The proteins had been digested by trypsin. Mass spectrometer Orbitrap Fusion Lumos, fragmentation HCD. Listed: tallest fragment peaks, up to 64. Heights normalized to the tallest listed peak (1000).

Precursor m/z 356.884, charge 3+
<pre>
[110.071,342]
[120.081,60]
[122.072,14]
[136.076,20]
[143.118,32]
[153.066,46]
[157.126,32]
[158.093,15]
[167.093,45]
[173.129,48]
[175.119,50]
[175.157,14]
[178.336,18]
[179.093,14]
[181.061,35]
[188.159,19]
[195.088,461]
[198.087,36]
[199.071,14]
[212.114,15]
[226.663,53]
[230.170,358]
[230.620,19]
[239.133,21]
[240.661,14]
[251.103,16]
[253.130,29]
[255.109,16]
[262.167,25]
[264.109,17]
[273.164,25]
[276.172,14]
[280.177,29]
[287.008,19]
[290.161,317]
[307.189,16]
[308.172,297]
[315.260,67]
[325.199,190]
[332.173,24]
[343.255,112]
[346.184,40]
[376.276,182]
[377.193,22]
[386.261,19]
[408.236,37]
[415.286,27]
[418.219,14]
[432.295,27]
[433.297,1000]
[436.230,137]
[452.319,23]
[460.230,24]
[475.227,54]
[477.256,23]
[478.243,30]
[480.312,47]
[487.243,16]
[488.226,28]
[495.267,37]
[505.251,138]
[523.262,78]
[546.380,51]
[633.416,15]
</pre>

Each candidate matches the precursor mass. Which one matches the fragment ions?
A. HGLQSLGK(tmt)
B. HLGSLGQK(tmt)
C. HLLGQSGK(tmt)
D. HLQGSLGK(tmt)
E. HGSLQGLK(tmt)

Option: A; peptide: HGLQSLGK(tmt).

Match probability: 0.99
Fragment annotation: imm(H) at 110.071 | a_2 at 167.093 | b_2 at 195.088 | intact tag at 230.170 | b_5-H2O^2+ at 253.130 | a_3 at 280.177 | b_3-H2O at 290.161 | b_3 at 308.172 | y_1 at 376.276 | a_4 at 408.236 | y_2-H2O at 415.286 | b_4-H2O at 418.219 | y_2 at 433.297 | b_4 at 436.230 | a_5 at 495.267 | b_5-H2O at 505.251 | b_5 at 523.262 | y_3 at 546.380 | y_4 at 633.416